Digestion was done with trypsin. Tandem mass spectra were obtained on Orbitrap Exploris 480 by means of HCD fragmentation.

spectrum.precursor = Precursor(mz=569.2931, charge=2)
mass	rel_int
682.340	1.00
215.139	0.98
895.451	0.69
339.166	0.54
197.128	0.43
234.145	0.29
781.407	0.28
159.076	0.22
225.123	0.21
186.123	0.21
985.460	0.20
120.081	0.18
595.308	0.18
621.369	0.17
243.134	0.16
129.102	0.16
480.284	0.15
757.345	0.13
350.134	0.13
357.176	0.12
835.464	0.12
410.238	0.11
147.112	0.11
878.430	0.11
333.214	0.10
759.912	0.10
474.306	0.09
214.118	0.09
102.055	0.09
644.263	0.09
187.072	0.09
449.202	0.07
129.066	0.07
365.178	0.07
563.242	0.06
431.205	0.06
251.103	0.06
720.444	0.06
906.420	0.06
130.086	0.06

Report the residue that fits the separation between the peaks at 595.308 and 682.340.
Gap: 87.032 | Match: serine (S) | Residue mass: 87.032

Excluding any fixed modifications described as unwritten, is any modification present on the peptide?
No modification to report.

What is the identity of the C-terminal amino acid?
Lysine, written K.

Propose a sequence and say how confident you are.
EINVSDFVSK (confident, 99%)

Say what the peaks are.
| m/z | ion |
|---|---|
| 102.055 | a(1) |
| 120.081 | immonium F |
| 129.102 | y(1)-H2O |
| 130.086 | y(1)-NH3 |
| 147.112 | y(1) |
| 186.123 | internal NV-CO |
| 214.118 | internal NV |
| 215.139 | a(2) |
| 225.123 | b(2)-H2O |
| 234.145 | y(2) |
| 243.134 | b(2) |
| 333.214 | y(3) |
| 339.166 | b(3)-H2O |
| 350.134 | internal SDF |
| 357.176 | b(3) |
| 449.202 | internal VSDF |
| 480.284 | y(4) |
| 595.308 | y(5) |
| 682.340 | y(6) |
| 781.407 | y(7) |
| 878.430 | y(8)-NH3 |
| 895.451 | y(8) |

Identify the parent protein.
Formate acetyltransferase (HMPREF2531_05538, A0A139KLY8, Bacteroides intestinalis), residues 18 to 27; number of other genes with the same peptide: 1.

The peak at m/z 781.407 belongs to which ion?
Peak at m/z 781.407, assigned y(7): the last 7 residues (VSDFVSK), charge 1+.

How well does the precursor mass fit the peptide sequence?
From the calculated m/z, 569.2930, an error of +0.3 ppm follows.

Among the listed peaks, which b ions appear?
b2 and b3.